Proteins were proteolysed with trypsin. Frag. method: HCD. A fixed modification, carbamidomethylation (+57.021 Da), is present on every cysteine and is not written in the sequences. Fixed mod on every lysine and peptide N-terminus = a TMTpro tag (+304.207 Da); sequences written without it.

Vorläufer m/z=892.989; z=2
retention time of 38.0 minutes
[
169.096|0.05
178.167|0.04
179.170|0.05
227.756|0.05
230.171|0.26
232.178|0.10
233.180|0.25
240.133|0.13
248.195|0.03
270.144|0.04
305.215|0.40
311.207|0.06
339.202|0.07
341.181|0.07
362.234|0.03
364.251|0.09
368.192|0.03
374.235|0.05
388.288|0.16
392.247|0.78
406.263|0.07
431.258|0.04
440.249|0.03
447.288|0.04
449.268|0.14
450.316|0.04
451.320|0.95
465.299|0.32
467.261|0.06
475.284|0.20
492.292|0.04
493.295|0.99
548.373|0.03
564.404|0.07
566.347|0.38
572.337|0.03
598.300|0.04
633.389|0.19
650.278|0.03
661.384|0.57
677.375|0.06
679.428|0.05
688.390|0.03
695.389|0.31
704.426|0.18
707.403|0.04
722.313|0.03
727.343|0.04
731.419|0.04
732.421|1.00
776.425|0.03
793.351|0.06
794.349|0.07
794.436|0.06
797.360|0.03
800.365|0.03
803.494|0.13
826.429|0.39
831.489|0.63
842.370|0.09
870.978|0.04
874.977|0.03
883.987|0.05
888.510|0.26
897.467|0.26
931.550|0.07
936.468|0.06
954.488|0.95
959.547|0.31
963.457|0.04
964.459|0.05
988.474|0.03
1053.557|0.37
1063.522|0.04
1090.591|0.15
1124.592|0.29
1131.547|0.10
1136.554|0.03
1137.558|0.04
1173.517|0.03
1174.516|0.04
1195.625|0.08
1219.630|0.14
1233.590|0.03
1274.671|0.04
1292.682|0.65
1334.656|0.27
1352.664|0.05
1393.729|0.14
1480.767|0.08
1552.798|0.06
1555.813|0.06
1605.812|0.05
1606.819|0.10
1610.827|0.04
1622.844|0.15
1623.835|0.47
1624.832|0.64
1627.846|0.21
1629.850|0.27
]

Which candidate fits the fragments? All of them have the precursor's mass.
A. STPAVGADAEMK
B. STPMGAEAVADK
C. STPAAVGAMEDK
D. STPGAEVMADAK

C: STPAAVGAMEDK. Match counts for b and y ions: 11 for A, 9 for B, 21 for C and 7 for D.

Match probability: 0.99
Peak assignments: 169.096 [int. PA], 240.133 [int. PAA], 270.144 [int. TPA], 305.215 [tag ion], 339.202 [int. PAAV], 341.181 [int. TPAA], 364.251 [a1], 392.247 [b1], 451.320 [y1], 465.299 [a2], 467.261 [int. PAAVGA], 475.284 [b2-H2O], 493.295 [b2], 566.347 [y2], 572.337 [b3-H2O], 633.389 [a4], 661.384 [b4], 677.375 [y3-H2O], 695.389 [y3], 704.426 [a5], 732.421 [b5], 803.494 [a6], 826.429 [y4], 831.489 [b6], 883.987 [precursor-H2O 2+], 888.510 [b7], 897.467 [y5], 931.550 [a8], 954.488 [y6], 959.547 [b8], 1053.557 [y7], 1090.591 [b9], 1124.592 [y8], 1195.625 [y9], 1219.630 [b10], 1274.671 [y10-H2O], 1292.682 [y10], 1334.656 [b11], 1393.729 [y11]